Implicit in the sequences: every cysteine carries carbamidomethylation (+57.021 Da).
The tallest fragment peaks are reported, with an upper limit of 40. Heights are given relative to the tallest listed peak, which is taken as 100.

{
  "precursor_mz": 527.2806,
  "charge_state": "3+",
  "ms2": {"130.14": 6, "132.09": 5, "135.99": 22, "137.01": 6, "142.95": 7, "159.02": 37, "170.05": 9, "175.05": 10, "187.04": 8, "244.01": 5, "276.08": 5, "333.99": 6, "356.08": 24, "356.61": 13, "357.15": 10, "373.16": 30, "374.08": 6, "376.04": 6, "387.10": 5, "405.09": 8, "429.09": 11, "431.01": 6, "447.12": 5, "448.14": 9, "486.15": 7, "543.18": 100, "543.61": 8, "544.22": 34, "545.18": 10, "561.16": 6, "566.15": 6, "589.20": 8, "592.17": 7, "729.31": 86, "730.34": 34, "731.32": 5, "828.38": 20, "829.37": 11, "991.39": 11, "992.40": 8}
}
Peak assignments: 175.05 (y1), 276.08 (y2), 373.16 (y3), 187.04 (y3^2), 486.15 (y4), 543.18 (y5), 729.31 (y6), 828.38 (y7), 991.39 (y8), 142.95 (b2), 589.20 (b6), 356.08 (y3-17), 244.01 (a3), 448.14 (a5), 561.16 (a6), 135.99 (Y immonium), 159.02 (W immonium), 374.08 (y3 iso1), 730.34 (y6 iso1), 829.37 (y7 iso1), 992.40 (y8 iso1)
Call: AAEGFIYVWGLPTR (0.99)
Modified residues: none; Chemical formula: C76H110N18O19; Mass error: +0.3 ppm; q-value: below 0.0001; Organism: Trichodesmium erythraeum; Precursor neutral mass: 1578.820 Da; Residues whose order the peaks leave open: E3-I6

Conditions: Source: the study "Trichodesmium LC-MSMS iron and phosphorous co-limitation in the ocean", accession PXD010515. The sample originates from Trichodesmium erythraeum IMS101. The sample: strain: IMS101. Protease used: trypsin. The experiment used Orbitrap Fusion as its mass spectrometer. Fragment m/z values are accurate only to about 0.5.